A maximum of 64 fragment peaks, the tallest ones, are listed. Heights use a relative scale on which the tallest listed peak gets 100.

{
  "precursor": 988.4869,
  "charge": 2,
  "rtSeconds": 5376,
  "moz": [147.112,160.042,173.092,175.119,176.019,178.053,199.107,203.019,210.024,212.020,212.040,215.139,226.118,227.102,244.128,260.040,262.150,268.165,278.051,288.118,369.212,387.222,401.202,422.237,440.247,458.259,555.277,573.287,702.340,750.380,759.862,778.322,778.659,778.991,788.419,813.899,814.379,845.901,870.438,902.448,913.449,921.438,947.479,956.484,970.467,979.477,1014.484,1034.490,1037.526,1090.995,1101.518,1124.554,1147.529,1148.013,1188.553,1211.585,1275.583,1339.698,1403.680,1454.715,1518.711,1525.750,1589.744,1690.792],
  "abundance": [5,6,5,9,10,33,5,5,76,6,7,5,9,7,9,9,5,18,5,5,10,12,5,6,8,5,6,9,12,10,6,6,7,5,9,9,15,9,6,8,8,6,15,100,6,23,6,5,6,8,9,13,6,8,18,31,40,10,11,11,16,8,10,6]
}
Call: ATLTADKSSSTVYM(ox)ELSR - 0.99
Monoisotopic mass: 1974.9568 Da | Error: +1.2 ppm | Intensity explained: 63% | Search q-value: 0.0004 | Observed mass: 1974.959 Da | Order not fixed by the main ion series: A1-T2, Y13-L16
Peaks accounted for: b2 at 173.092 | y1 at 175.119 | y2 at 262.150 | b3-H2O at 268.165 | internal TAD at 288.118 | b4-H2O at 369.212 | b4 at 387.222 | internal LTAD at 401.202 | b5-H2O at 440.247 | b5 at 458.259 | b6-H2O at 555.277 | b6 at 573.287 | y12²⁺ at 702.340 | y6-CH4SO at 750.380 | y13²⁺ at 759.862 | b8 at 788.419 | y15-CH4SO²⁺ at 813.899 | y6 at 814.379 | y15²⁺ at 845.901 | y16-CH4SO²⁺ at 870.438 | y16²⁺ at 902.448 | y7 at 913.449 | prec-CH4SO²⁺ at 956.484 | prec-H2O²⁺ at 979.477 | y8 at 1014.484 | y9-CH4SO at 1037.526 | y9 at 1101.518 | y10-CH4SO at 1124.554 | y10 at 1188.553 | y11-CH4SO at 1211.585 | y11 at 1275.583 | y12 at 1403.680 | y13-CH4SO at 1454.715 | y13 at 1518.711 | y14-CH4SO at 1525.750 | y14 at 1589.744 | y15 at 1690.792

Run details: The study's record names Homo sapiens and Mus musculus. Protease for the digest: trypsin. Instrument of acquisition: Q Exactive.